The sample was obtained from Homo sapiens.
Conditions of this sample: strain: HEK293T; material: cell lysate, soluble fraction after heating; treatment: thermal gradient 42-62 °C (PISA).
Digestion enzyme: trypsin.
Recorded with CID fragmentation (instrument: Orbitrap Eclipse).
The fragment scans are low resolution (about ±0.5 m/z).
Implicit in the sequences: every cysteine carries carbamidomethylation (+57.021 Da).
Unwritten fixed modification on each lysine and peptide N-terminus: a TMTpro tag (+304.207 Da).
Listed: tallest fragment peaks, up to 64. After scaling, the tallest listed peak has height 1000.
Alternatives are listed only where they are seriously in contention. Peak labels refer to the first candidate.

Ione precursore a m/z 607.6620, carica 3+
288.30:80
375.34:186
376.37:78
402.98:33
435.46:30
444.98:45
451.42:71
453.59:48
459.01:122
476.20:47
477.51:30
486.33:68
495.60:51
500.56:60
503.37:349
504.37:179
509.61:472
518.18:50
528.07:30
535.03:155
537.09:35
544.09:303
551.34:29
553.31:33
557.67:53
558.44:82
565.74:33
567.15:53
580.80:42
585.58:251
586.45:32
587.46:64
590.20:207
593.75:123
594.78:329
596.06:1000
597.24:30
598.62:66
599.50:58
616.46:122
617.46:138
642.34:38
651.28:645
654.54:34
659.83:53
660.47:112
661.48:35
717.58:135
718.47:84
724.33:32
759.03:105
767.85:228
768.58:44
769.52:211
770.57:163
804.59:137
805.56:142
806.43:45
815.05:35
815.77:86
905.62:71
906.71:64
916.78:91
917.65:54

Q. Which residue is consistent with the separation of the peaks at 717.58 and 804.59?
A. Peak-to-peak difference 87.01; matches serine (S), residue mass 87.03.

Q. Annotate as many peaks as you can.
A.
  288.30 y2 +IR
  375.34 y3 +S
  503.37 y4 +Q
  616.46 y5 +L
  717.58 y6 +T
  804.59 y7 +S
  402.98 y7++
  905.62 y8 +T
  654.54 b3 +YVS
  769.52 b4 +D
  459.01 b5++ +F
  509.61 b6++ +T
  767.85 b11++
  486.33 y4-NH3
  544.09 b7-H2O++
  651.28 b9-H2O++

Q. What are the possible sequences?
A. YVSDFTSTLQSIR
Match confidence: 0.99
Runners-up: -

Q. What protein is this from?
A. Conserved oligomeric Golgi complex subunit 7 (COG7, P83436), residues 432 to 444.